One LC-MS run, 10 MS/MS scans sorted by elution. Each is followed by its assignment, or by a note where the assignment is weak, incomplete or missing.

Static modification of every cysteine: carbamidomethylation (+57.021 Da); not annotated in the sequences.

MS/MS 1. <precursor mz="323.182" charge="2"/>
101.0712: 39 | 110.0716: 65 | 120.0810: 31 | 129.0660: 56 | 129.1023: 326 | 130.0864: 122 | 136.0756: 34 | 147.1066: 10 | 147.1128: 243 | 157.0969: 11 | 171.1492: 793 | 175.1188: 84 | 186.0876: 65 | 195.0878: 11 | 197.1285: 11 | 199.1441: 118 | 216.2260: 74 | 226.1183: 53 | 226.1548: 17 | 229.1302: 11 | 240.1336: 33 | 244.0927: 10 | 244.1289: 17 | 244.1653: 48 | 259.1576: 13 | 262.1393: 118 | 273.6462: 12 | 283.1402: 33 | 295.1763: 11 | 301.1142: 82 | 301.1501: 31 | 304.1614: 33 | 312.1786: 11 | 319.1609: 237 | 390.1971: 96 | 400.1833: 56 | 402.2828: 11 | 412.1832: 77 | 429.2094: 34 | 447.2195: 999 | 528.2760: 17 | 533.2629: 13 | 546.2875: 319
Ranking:
1) VVGAGDK (98%)
Elemental formula: C27H48N8O10
Residues whose order the peaks leave open: none
Ion assignments: 147.1128 y1 | 262.1393 y2 | 319.1609 y3 | 390.1971 y4 | 447.2195 y5 | 546.2875 y6 | 273.6462 y6 2+ | 199.1441 b2 | 129.1023 y1-H2O | 130.0864 y1-NH3 | 244.1289 y2-H2O | 301.1501 y3-H2O | 429.2094 y5-H2O | 528.2760 y6-H2O | 171.1492 a2 | 101.0712 GA-CO internal | 129.0660 GA internal | 157.0969 VG internal | 186.0876 GAG internal | 244.0927 AGD internal | 301.1142 GAGD internal

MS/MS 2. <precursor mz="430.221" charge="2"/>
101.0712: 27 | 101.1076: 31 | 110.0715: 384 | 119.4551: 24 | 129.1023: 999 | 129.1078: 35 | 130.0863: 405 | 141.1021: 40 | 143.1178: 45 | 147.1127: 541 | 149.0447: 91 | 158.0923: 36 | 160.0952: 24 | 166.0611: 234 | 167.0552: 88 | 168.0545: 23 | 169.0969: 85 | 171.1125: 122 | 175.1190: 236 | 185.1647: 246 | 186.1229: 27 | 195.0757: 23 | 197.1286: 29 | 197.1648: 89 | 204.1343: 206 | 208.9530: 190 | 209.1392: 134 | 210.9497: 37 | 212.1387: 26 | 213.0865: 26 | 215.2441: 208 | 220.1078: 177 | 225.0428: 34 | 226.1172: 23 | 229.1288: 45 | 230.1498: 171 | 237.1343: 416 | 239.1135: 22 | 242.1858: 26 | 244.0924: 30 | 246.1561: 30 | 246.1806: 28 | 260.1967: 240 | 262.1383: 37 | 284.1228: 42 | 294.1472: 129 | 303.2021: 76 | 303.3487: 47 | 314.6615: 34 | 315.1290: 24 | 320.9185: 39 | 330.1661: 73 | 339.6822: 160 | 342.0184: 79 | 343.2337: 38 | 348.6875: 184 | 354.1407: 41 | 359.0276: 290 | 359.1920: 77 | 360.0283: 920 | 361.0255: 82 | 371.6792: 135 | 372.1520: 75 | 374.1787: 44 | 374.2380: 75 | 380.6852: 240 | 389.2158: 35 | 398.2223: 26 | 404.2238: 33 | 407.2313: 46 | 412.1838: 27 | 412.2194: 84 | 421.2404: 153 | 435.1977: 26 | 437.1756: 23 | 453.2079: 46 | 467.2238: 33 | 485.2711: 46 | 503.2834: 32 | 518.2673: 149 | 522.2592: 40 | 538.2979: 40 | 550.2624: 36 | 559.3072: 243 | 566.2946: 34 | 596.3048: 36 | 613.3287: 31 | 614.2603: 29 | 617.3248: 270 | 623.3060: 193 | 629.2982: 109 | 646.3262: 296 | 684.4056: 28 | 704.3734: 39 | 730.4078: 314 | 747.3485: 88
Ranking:
1) VHTDIM(ox)K (95%)
Elemental formula: C36H62N10O12S
Residues whose order the peaks leave open: none
Ion assignments: 147.1127 y1 | 294.1472 y2 | 407.2313 y3 | 522.2592 y4 | 623.3060 y5 | 380.6852 y6 2+ | 237.1343 b2 | 453.2079 b4 | 566.2946 b5 | 129.1023 y1-H2O | 130.0863 y1-NH3 | 230.1498 y2-CH4SO | 343.2337 y3-CH4SO | 559.3072 y5-CH4SO | 348.6875 y6-CH4SO 2+ | 371.6792 y6-H2O 2+ | 435.1977 b4-H2O | 209.1392 a2 | 538.2979 a5 | 398.2223 p-CH4SO 2+ | 330.1661 TDI internal | 354.1407 HTD internal | 467.2238 HTDI internal | 101.1076 imm(K) | 110.0715 imm(H)

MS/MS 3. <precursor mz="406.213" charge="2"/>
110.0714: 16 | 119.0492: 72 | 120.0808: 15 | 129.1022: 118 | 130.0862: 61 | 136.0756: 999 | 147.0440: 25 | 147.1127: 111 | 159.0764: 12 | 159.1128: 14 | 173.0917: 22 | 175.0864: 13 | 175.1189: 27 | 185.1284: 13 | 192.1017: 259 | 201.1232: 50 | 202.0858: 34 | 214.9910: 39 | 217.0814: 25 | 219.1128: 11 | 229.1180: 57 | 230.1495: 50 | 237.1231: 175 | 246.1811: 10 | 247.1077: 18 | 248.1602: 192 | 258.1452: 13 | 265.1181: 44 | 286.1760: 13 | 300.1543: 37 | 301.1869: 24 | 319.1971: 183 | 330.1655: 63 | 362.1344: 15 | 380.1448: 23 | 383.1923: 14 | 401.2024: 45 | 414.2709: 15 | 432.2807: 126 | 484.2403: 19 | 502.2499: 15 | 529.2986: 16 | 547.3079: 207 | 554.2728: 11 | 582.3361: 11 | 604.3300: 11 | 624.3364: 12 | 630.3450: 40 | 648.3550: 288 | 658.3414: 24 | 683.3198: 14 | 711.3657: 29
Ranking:
1) YTDIATK (98%)
Elemental formula: C36H58N8O13
Residues whose order the peaks leave open: none
Ion assignments: 147.1127 y1 | 248.1602 y2 | 319.1971 y3 | 432.2807 y4 | 547.3079 y5 | 648.3550 y6 | 265.1181 b2 | 380.1448 b3 | 129.1022 y1-H2O | 130.0862 y1-NH3 | 230.1495 y2-H2O | 301.1869 y3-H2O | 414.2709 y4-H2O | 529.2986 y5-H2O | 630.3450 y6-H2O | 247.1077 b2-H2O | 362.1344 b3-H2O | 237.1231 a2 | 173.0917 AT internal | 185.1284 IA internal | 201.1232 DI-CO internal | 217.0814 TD internal | 229.1180 DI internal | 286.1760 IAT internal | 300.1543 DIA internal | 330.1655 TDI internal | 401.2024 TDIA internal | 136.0756 imm(Y)

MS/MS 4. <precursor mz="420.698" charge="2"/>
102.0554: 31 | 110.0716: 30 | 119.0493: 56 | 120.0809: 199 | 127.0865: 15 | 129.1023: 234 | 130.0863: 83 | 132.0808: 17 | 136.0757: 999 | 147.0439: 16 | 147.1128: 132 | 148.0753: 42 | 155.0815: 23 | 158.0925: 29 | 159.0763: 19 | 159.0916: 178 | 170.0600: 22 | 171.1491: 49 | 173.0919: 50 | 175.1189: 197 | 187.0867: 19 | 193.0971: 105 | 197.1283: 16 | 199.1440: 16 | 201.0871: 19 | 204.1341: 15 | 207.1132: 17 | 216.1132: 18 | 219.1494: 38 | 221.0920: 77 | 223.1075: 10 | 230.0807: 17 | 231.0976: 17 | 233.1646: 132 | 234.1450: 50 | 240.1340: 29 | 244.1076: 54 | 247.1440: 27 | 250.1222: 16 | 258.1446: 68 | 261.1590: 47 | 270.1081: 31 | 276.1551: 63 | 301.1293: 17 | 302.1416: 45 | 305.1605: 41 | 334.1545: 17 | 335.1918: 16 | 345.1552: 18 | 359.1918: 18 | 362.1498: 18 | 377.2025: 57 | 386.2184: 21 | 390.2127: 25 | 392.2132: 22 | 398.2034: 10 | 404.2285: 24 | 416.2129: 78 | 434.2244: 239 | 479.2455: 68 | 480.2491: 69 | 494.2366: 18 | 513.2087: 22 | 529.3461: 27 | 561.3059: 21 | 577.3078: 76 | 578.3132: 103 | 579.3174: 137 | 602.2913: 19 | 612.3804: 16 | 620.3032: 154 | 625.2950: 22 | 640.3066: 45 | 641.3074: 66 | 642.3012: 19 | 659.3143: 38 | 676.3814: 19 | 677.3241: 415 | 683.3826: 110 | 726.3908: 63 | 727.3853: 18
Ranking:
1) YGWGTEK (95%)
Elemental formula: C39H53N9O12
Residues whose order the peaks leave open: none
Ion assignments: 147.1128 y1 | 276.1551 y2 | 377.2025 y3 | 434.2244 y4 | 620.3032 y5 | 677.3241 y6 | 221.0920 b2 | 129.1023 y1-H2O | 130.0863 y1-NH3 | 258.1446 y2-H2O | 359.1918 y3-H2O | 416.2129 y4-H2O | 602.2913 y5-H2O | 302.1416 y5-NH3 2+ | 659.3143 y6-H2O | 193.0971 a2 | 159.0763 GT internal | 216.1132 GW-CO internal | 231.0976 TE internal | 244.1076 GW internal | 301.1293 GWG internal | 345.1552 WGT internal | 102.0554 imm(E) | 136.0757 imm(Y) | 159.0916 imm(W)

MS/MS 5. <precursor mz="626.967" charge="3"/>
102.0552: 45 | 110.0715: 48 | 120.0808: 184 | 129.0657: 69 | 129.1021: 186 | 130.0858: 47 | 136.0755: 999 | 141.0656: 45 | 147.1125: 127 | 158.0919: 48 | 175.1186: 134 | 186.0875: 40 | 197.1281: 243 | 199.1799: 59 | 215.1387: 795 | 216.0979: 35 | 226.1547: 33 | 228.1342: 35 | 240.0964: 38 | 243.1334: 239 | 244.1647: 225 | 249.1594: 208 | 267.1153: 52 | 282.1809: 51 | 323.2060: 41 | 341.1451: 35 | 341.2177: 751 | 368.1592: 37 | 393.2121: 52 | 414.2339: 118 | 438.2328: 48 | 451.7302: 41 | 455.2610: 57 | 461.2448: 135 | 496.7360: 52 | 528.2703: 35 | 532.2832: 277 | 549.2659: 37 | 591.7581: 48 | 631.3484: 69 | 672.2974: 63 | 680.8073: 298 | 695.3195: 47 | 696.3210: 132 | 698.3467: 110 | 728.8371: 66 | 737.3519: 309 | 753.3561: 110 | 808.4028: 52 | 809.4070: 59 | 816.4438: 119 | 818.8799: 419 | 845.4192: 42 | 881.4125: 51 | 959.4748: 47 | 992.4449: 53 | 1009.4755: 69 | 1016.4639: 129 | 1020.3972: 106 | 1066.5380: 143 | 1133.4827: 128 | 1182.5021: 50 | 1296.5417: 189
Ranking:
1) EIYIERDDFNENPPK (99%)
Elemental formula: C83H123N21O29
Residues whose order the peaks leave open: E1-I2, E5-D8, N10-E11
Ion assignments: 147.1125 y1 | 244.1647 y2 | 341.2177 y3 | 455.2610 y4 | 228.1342 y4 2+ | 698.3467 y6 | 845.4192 y7 | 680.8073 y11 2+ | 737.3519 y12 2+ | 818.8799 y13 2+ | 243.1334 b2 | 129.1021 y1-H2O | 130.0858 y1-NH3 | 226.1547 y2-H2O | 323.2060 y3-H2O | 438.2328 y4-NH3 | 672.2974 y11-NH3 2+ | 728.8371 y12-NH3 2+ | 1016.4639 b8-H2O | 102.0552 a1 | 215.1387 a2 | 341.1451 ENP internal | 120.0808 imm(F) | 136.0755 imm(Y)

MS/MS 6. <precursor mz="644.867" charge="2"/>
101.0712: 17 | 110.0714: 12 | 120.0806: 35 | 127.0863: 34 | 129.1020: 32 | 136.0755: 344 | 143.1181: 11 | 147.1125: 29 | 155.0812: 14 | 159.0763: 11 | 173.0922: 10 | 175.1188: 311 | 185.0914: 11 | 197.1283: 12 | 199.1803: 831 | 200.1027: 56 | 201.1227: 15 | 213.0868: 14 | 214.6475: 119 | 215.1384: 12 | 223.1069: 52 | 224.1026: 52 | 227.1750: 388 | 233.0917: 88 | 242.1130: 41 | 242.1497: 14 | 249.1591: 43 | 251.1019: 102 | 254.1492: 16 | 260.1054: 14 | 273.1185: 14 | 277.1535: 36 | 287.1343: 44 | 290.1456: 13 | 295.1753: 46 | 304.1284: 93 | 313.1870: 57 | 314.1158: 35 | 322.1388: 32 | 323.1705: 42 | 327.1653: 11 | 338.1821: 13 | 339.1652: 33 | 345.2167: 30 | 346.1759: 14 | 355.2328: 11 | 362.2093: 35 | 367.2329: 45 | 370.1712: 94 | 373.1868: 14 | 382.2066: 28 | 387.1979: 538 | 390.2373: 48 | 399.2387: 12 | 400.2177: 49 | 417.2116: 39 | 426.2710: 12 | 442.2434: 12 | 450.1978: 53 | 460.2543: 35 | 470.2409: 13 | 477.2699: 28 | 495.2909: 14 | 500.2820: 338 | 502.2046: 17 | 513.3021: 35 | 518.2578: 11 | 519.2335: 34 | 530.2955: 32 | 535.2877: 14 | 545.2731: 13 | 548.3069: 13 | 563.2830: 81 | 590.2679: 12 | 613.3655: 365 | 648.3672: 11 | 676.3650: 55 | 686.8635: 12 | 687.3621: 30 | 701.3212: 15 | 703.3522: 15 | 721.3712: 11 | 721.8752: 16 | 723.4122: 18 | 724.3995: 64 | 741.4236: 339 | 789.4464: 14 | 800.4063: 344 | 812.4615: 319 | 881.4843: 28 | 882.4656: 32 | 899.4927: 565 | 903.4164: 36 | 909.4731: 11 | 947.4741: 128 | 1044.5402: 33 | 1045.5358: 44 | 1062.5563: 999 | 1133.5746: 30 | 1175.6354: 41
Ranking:
1) LLYSAQIIPDR (50%)
2) LIYSAQIIPDR (50%)
I/L variants: identical fragment masses.
Ion assignments, taking the likeliest candidate: 175.1188 y1 | 290.1456 y2 | 387.1979 y3 | 500.2820 y4 | 613.3655 y5 | 741.4236 y6 | 812.4615 y7 | 899.4927 y8 | 1062.5563 y9 | 1175.6354 y10 | 227.1750 b2 | 390.2373 b3 | 477.2699 b4 | 548.3069 b5 | 676.3650 b6 | 789.4464 b7 | 273.1185 y2-NH3 | 370.1712 y3-NH3 | 723.4122 y6-H2O | 724.3995 y6-NH3 | 362.2093 y6-H2O 2+ | 881.4843 y8-H2O | 882.4656 y8-NH3 | 1044.5402 y9-H2O | 1045.5358 y9-NH3 | 530.2955 b5-H2O | 199.1803 a2 | 648.3672 a6 | 159.0763 SA internal | 185.0914 PD-CO internal | 200.1027 AQ internal | 213.0868 PD internal | 223.1069 YS-CO internal | 233.0917 YS-H2O internal | 242.1497 QI internal | 249.1591 LY-CO internal | 251.1019 YS internal | 277.1535 LY internal | 287.1343 SAQ internal | 304.1284 YSA-H2O internal | 313.1870 AQI internal | 322.1388 YSA internal | 355.2328 QII internal | 400.2177 SAQI internal | 426.2710 AQII internal | 450.1978 YSAQ internal | 101.0712 imm(Q) | 136.0755 imm(Y)

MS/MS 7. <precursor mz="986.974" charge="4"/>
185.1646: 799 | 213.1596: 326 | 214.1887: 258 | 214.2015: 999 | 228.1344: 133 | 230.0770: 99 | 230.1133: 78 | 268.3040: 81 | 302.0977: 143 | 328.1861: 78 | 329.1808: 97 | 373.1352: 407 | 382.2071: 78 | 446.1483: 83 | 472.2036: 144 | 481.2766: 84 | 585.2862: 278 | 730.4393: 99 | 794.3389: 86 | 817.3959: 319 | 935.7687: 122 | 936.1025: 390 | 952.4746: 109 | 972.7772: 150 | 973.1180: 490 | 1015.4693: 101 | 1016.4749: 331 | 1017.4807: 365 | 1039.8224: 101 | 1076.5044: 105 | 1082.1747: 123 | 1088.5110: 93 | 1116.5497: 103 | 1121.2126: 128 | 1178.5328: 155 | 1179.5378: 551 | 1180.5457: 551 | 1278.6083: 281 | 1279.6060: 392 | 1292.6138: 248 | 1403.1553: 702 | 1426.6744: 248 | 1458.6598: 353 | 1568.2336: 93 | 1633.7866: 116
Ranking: unassigned

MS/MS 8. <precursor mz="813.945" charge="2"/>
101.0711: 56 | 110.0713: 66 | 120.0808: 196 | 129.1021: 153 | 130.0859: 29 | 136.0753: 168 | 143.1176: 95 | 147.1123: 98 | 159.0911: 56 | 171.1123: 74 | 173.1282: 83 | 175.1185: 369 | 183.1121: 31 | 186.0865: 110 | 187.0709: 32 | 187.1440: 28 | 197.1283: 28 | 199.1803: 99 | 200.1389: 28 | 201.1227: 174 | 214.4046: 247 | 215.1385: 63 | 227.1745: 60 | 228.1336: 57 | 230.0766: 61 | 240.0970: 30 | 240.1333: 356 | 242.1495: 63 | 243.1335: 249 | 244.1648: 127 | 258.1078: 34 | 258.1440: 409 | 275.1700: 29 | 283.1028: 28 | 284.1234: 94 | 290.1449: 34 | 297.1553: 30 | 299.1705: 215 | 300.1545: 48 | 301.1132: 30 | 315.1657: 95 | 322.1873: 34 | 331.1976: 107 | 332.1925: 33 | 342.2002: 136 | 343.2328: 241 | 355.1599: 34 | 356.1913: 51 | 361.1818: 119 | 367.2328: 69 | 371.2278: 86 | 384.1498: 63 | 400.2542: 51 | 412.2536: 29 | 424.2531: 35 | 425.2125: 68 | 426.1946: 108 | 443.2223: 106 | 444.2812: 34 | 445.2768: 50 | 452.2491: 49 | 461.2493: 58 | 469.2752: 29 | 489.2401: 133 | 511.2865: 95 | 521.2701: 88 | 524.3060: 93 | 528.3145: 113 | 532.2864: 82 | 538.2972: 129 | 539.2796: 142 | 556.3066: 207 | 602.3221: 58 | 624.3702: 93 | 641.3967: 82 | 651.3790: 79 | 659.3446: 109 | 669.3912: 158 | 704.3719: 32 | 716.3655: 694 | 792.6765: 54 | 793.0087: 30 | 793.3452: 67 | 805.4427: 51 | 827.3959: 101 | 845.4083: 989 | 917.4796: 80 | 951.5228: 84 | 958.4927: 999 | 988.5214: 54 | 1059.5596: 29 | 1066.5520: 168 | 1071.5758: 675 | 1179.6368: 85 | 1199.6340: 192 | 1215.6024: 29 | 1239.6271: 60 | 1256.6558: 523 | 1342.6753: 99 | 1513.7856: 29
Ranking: none found

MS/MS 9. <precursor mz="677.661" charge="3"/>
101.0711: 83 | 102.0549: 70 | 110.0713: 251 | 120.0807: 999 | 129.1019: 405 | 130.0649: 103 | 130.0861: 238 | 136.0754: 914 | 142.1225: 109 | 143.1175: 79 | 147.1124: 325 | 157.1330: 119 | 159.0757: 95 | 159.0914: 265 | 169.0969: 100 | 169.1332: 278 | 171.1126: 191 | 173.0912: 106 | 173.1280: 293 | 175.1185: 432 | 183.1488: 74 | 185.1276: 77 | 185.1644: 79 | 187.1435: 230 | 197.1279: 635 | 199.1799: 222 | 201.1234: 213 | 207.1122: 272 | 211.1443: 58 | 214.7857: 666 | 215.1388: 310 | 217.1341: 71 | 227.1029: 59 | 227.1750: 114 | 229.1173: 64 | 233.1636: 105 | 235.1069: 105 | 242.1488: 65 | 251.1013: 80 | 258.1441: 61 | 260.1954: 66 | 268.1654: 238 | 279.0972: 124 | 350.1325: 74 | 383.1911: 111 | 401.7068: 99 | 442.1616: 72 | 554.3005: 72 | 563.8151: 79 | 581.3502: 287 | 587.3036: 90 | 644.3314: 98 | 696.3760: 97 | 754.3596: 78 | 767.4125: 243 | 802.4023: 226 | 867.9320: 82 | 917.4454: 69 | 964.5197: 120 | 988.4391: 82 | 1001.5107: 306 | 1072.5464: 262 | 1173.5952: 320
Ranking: no peptide assigned

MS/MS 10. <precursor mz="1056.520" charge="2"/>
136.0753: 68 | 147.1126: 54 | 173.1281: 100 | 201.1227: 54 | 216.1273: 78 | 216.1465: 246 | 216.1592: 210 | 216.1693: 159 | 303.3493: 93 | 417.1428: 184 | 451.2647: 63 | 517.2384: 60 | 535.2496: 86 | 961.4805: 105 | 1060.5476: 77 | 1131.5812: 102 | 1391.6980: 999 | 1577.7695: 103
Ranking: no peptide assigned

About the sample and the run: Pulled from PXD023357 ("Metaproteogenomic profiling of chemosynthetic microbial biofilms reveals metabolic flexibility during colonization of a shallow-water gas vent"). Recorded for this sample: organism: microbial mat metagenome (Epsilon- and Gammaproteobacteria); material: filamentous microbial biofilm; setting: shallow-water marine gas vent, about 3 m depth; extract: total protein, Laemmli buffer and urea, in-gel trypsin digest; method: label-free nanoLC-MS/MS, C18, Q Exactive HF, data-dependent acquisition. The proteins had been digested by trypsin.